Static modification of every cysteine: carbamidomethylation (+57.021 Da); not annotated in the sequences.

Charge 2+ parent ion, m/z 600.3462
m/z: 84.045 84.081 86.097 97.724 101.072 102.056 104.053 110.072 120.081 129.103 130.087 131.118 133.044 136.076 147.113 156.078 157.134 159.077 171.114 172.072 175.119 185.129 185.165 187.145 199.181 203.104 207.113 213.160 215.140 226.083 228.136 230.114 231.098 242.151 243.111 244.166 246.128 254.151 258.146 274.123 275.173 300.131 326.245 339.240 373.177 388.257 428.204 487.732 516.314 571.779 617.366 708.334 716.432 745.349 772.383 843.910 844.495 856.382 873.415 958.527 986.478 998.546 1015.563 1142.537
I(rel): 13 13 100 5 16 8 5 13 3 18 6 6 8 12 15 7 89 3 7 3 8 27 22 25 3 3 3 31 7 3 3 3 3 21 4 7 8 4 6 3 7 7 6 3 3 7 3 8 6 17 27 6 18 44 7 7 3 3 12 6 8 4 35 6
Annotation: {"147.113": "y1", "275.173": "y2", "388.257": "y3", "516.314": "y4", "617.366": "y5", "716.432": "y6", "844.495": "y7", "958.527": "y8", "1015.563": "y9", "185.129": "b2", "242.151": "b3", "129.103": "y1-18", "130.087": "y1-17", "258.146": "y2-17", "998.546": "y9-17", "157.134": "a2", "171.114": "internal-IG", "172.072": "internal-GN", "228.136": "internal-QV", "230.114": "internal-TQ", "243.111": "internal-NQ", "300.131": "internal-GNQ", "84.045": "immonium Q-17", "84.081": "immonium K-17", "86.097": "immonium L/I", "101.072": "immonium Q"}
Interpretation: AIGNQVTQLQK
Probability: 99%
PTMs: none; Molecular formula: C51H90N16O17; Calculated monoisotopic mass: 1198.6670 Da; Error: +9.0 ppm; Share of listed intensity explained: 58%; Measured neutral mass: 1198.678 Da; Order taken from the database: A1-I2

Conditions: The sample originates from Nematostella vectensis. The peptides result from digestion with trypsin. Measured on Q Exactive (HCD).